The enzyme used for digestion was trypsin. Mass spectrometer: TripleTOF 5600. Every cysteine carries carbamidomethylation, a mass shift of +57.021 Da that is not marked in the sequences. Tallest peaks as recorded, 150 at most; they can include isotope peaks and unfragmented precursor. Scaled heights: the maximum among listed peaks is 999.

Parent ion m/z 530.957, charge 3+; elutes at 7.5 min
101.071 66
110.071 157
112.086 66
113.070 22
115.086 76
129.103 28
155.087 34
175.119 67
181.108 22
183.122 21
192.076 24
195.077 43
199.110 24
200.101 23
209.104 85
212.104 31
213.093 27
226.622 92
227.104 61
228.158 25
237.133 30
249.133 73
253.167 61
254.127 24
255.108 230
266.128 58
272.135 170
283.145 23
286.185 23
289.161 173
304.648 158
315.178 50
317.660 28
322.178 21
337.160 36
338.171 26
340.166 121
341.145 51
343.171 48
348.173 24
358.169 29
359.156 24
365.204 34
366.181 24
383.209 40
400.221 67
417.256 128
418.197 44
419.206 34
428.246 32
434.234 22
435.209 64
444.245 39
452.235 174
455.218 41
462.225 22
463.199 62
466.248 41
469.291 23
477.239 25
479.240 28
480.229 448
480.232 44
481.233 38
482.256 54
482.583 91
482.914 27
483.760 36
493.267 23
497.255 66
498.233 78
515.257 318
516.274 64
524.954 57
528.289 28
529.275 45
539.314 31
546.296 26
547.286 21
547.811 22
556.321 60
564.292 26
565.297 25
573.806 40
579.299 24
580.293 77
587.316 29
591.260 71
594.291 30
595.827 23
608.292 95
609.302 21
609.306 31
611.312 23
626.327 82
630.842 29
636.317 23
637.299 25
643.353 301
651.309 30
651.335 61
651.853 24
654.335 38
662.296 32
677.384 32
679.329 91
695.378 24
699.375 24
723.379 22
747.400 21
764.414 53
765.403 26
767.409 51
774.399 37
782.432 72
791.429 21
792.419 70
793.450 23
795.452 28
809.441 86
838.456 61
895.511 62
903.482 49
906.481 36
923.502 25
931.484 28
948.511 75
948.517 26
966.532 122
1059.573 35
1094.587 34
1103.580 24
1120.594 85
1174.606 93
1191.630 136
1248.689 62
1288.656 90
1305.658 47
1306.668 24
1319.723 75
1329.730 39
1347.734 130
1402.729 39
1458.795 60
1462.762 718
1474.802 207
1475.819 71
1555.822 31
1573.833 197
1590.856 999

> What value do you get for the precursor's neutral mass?
Taking the proton mass 1.00728 off the m/z and then multiplying by 3 gives 1589.849 Da.

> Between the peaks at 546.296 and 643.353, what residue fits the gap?
The distance between the peaks is 97.057, which fits the residue mass of proline (P), 97.053.

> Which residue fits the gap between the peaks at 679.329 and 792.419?
The observed gap, 113.090, agrees with the residue mass of leucine or isoleucine (L/I), 113.084.

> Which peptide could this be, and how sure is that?
DRAHQALRPENRK - 99%

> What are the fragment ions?
101.071 [immonium Q], 110.071 [immonium H], 112.086 [immonium R-NH3], 129.103 [y1-H2O], 254.127 [b2-H2O], 255.108 [b2-NH3], 272.135 [b2], 286.185 [y2-NH3], 304.648 [b5^2+], 315.178 [a3], 322.178 [y5^2+], 337.160 [internal AHQ], 340.166 [b6^2+], 341.145 [internal PEN], 343.171 [b3], 365.204 [internal RAH], 417.256 [y3], 452.235 [a4], 462.225 [b4-H2O], 463.199 [b4-NH3], 466.248 [b8-NH3^2+], 469.291 [internal QALR], 480.232 [b4], 524.954 [precursor-H2O^3+], 528.289 [y4-H2O], 529.275 [y4-NH3], 546.296 [y4], 547.811 [y9-NH3^2+], 556.321 [y9^2+], 579.299 [b10-NH3^2+], 580.293 [a5], 591.260 [b5-NH3], 608.292 [b5], 626.327 [y5-NH3], 636.317 [b11-NH3^2+], 643.353 [y5], 651.335 [a6], 651.853 [y11-NH3^2+], 662.296 [b6-NH3], 679.329 [b6], 764.414 [a7], 774.399 [b7-H2O], 782.432 [y6-NH3], 792.419 [b7], 895.511 [y7-NH3], 931.484 [b8-NH3], 948.511 [b8], 1174.606 [b10], 1248.689 [y10], 1288.656 [b11], 1319.723 [y11], 1458.795 [y12-NH3], 1590.856 [precursor]

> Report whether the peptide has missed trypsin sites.
2 altogether: after R2 and R12.